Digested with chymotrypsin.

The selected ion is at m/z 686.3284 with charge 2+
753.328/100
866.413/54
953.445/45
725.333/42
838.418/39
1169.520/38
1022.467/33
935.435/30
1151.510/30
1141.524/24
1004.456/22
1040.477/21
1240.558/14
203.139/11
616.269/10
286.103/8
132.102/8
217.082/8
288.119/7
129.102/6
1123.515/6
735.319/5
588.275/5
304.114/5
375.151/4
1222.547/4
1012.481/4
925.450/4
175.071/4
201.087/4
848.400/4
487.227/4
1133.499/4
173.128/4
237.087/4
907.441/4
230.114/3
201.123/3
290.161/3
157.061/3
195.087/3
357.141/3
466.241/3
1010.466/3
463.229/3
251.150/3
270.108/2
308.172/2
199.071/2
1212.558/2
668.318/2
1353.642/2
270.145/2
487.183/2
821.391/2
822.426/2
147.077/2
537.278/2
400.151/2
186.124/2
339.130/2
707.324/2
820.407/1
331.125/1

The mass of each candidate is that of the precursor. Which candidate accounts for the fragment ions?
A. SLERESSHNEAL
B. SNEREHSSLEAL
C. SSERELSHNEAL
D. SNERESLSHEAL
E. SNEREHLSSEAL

E, i.e. SNEREHLSSEAL.

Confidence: firm
Peak labels: 753.328 b6, 866.413 b7, 953.445 b8, 725.333 a6, 838.418 a7, 1169.520 b10, 1022.467 b9-H2O, 935.435 b8-H2O, 1151.510 b10-H2O, 1141.524 a10, 1040.477 b9, 1240.558 b11, 203.139 y2, 616.269 b5, 286.103 int(SSE-H2O), 132.102 y1, 217.082 int(SE), 288.119 int(SEA), 735.319 b6-H2O, 588.275 a5, 304.114 int(SSE), 375.151 int(SSEA), 1222.547 b11-H2O, 1012.481 a9, 925.450 a8, 175.071 int(SS), 201.087 int(EA), 848.400 b7-H2O, 487.227 b4, 173.128 int(LS-CO), 201.123 int(LS), 157.061 int(SS-H2O), 251.150 int(HL), 270.108 int(SEA-H2O), 199.071 int(SE-H2O), 1212.558 a11, 147.077 int(SS-CO), 331.125 b3